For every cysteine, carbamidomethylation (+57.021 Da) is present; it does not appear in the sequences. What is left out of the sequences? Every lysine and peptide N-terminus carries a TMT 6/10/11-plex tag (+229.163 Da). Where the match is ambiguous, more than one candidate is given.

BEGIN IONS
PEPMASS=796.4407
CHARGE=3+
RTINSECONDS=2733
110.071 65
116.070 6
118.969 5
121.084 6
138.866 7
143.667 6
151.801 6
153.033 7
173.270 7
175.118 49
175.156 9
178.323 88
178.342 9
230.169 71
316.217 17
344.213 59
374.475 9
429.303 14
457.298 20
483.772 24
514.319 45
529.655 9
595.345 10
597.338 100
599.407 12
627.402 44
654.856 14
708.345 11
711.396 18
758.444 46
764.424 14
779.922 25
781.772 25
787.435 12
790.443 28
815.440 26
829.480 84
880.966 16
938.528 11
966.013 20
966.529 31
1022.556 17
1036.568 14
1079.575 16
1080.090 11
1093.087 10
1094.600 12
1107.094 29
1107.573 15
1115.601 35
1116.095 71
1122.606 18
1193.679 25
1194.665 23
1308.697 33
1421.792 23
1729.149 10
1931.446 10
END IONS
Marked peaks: 175.118 [y1] | 708.345 [y6] | 1193.679 [y9] | 597.338 [y9^2] | 1308.697 [y10] | 654.856 [y10^2] | 1421.792 [y11] | 711.396 [y11^2] | 779.922 [y12^2] | 815.440 [y13^2] | 880.966 [y14^2] | 966.013 [y16^2] | 1022.556 [y17^2] | 344.213 [b1] | 457.298 [b2] | 514.319 [b3] | 627.402 [b4] | 758.444 [b5] | 829.480 [b6] | 966.529 [b7] | 483.772 [b7^2] | 1194.665 [b9] | 1107.094 [b17^2] | 316.217 [a1] | 429.303 [a2] | 599.407 [a4] | 790.443 [p-H2O^3] | 110.071 [imm. H] | 230.169 [tag ion]
Ranking:
* NIGIMAHIDAGKTTTTER | very strong, 99%
Modified residues: only the fixed ones
Elemental formula: C96[13C]8H177N27[15N]2O32S
Calculated monoisotopic mass: 2386.3044 Da
Matched intensity: 68%
Bonds covered: 11 of 17
Organism: Homo sapiens
Residues whose order the peaks leave open: A10-K12, T13-E17

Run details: Species: Homo sapiens. Sample details: material: cultured cells. Proteins were subjected to digestion with trypsin. Peptides were fragmented with HCD and the spectra were recorded on Orbitrap Fusion Lumos.